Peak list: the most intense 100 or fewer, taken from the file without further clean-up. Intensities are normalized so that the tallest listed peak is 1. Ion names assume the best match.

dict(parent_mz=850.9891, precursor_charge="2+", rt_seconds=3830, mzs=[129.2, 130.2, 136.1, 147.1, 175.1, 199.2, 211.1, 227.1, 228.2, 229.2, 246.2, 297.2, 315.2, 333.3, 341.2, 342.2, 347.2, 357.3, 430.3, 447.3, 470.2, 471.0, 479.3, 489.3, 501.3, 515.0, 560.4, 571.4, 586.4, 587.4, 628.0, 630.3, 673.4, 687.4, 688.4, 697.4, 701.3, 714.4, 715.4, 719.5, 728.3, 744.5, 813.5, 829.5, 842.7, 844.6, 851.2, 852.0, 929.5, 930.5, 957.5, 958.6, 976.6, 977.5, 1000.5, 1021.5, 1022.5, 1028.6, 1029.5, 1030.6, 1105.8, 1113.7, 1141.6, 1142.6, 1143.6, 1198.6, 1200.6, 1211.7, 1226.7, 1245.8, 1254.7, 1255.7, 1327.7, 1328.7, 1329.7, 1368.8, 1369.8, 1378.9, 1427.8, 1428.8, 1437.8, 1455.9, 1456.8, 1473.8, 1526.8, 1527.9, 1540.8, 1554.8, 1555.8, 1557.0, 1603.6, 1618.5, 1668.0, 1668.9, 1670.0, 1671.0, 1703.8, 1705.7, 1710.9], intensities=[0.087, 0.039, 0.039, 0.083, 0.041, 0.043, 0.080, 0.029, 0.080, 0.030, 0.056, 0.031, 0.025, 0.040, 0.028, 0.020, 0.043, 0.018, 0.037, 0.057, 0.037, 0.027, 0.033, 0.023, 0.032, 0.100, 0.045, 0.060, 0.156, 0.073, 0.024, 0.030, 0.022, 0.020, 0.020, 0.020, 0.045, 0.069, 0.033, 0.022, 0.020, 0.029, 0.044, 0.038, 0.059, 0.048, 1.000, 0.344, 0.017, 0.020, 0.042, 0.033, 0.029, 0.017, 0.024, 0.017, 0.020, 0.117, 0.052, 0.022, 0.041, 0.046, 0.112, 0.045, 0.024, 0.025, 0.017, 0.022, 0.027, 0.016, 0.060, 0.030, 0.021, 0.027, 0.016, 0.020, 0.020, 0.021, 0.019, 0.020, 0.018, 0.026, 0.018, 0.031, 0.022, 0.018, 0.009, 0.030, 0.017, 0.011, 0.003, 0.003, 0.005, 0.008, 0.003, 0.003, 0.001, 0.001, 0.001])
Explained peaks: 147.1 y1 +K, 246.2 y2 +V, 333.3 y3 +S, 447.3 y4 +N, 560.4 y5 +L, 673.4 y6 +I, 744.5 y7 +A, 1245.8 y12, 1473.8 y14 +PM, 228.2 b2 +AR, 844.6 b8, 957.5 b9 +I, 1028.6 b10 +A, 515.0 b10++, 1141.6 b11 +I, 571.4 b11++, 1254.7 b12 +L, 1368.8 b13 +N, 1455.9 b14 +S, 1554.8 b15 +V, 129.2 y1-H2O, 315.2 y3-H2O, 211.1 b2-NH3, 1437.8 b14-H2O, 297.2 a3, 929.5 a9, 1000.5 a10, 1113.7 a11, 1029.5 b10 isotope, 1142.6 b11 isotope, 1255.7 b12 isotope, 1369.8 b13 isotope, 1555.8 b15 isotope
Peptide: ARPMSLSTIAILNSVK
Chance of being right: 99%
PTMs: none | Precursor mass error: -1.1 ppm | Matched intensity: 34% | Cleavages seen: 10 of 15 | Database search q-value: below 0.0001 | Protein: Condensin-2 complex subunit D3 (NCAPD3, P42695) | Residues: 1344-1359 | Protein's organism: Homo sapiens | Measured neutral mass: 1699.964 Da | Order not shown by the fragments: A1-R2, P3-M4, S5-T8

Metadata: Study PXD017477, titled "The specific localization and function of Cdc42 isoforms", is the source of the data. The sample comes from Homo sapiens. Recorded for this sample: strain: HEK; material: cell lysate; extract: GFP-Trap immunoprecipitation, on-bead trypsin/LysC digest; time: 2 days after transfection. Proteolysis: trypsin. Fragmentation: HCD; instrument: Orbitrap Fusion. Expect fragment mass errors of up to 0.5 m/z.